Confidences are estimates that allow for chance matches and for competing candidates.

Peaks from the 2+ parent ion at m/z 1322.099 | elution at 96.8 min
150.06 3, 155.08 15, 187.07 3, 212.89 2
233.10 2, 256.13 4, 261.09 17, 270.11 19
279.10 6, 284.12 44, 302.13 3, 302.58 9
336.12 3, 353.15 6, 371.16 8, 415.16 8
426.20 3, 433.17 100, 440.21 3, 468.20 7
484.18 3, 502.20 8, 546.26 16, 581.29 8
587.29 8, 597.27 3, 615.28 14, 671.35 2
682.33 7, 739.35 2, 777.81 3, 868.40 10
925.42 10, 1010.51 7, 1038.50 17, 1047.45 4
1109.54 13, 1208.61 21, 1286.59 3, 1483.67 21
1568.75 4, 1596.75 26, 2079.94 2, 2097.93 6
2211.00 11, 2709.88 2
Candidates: {"C[Carbamidomethyl]VAHLTGEGIAVC[Carbamidomethyl]DLPGDTMLPGEM": "99%"}
PTMs: carbamidomethylation on C1 and carbamidomethylation on C13
Intensity explained: 90%
Bonds covered: 16 of 24
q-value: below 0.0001
From protein: NADP-MDH (KK1_023087, A0A151T104)
Observed mass: 2642.183 Da
Residues whose order the peaks leave open: C1-H4, C13-D14, P16-M20
Annotated peaks: [(150.06, "y1"), (155.08, "PG internal"), (187.07, "GE internal"), (233.10, "TM internal"), (261.09, "y2-H2O"), (270.11, "PGD internal"), (279.10, "y2"), (284.12, "PGE internal"), (336.12, "y3"), (371.16, "PGDT internal"), (415.16, "y4-H2O"), (433.17, "y4"), (440.21, "a4"), (468.20, "b4"), (502.20, "PGDTM internal"), (546.26, "y5"), (581.29, "b5"), (615.28, "PGDTML internal"), (682.33, "b6"), (739.35, "b7"), (868.40, "b8"), (925.42, "b9"), (1010.51, "a10"), (1038.50, "b10"), (1047.45, "y10"), (1109.54, "b11"), (1208.61, "b12"), (1483.67, "b14"), (1568.75, "a15"), (1596.75, "b15"), (2079.94, "b20-H2O"), (2097.93, "b20"), (2211.00, "b21")]

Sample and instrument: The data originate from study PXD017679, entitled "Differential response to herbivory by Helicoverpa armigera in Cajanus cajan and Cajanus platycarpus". Taxonomy: Cajanus cajan. Experimental condition: material: leaf. The digestion used trypsin. For these measurements the instrument was Q Exactive HF.